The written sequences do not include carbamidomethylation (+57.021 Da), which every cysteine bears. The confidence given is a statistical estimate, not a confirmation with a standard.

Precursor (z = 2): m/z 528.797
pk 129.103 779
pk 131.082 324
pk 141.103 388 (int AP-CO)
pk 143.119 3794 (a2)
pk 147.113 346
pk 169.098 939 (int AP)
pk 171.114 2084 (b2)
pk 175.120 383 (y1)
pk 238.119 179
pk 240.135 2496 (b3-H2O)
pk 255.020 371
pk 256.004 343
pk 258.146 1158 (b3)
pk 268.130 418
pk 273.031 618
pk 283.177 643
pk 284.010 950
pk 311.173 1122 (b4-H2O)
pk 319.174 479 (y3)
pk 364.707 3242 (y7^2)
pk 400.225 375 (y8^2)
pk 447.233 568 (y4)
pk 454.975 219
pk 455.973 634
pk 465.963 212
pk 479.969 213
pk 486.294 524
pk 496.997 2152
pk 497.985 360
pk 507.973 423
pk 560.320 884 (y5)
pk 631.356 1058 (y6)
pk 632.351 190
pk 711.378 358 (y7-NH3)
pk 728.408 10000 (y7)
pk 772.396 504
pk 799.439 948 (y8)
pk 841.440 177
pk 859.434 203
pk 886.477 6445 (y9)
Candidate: AVSAPALQGSR (confidence 99%)
Bond coverage: 8 of 10; Organism: Homo sapiens; Neutral mass: 1055.579 Da; Stretches of unproven order: A1-V2, G9-S10

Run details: Sample origin: Homo sapiens. The fragments were produced by HCD.